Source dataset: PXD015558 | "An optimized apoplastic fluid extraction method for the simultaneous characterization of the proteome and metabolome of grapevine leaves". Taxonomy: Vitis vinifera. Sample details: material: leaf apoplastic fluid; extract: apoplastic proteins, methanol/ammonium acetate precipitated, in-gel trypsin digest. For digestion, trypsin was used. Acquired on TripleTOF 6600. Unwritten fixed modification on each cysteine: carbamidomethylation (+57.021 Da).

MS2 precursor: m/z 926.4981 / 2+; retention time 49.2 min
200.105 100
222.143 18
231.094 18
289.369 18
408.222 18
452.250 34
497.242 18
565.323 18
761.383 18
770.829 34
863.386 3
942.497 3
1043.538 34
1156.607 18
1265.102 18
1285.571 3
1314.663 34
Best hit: AQLPQASITYVDLYAAK, 90%
Modifications: none | Monoisotopic mass: 1850.9778 Da | Mass error: +2.1 ppm | Intensity explained: 64% | Cleavages seen: 7 of 16
Fragment assignments:
200.105 100 b2
222.143 18 ?
231.094 18 ?
289.369 18 ?
408.222 18 ?
452.250 34 y4
497.242 18 ?
565.323 18 y5
761.383 18 y14-H2O²⁺
770.829 34 ?
863.386 3 ?
942.497 3 y8
1043.538 34 y9
1156.607 18 y10
1265.102 18 ?
1285.571 3 ?
1314.663 34 y12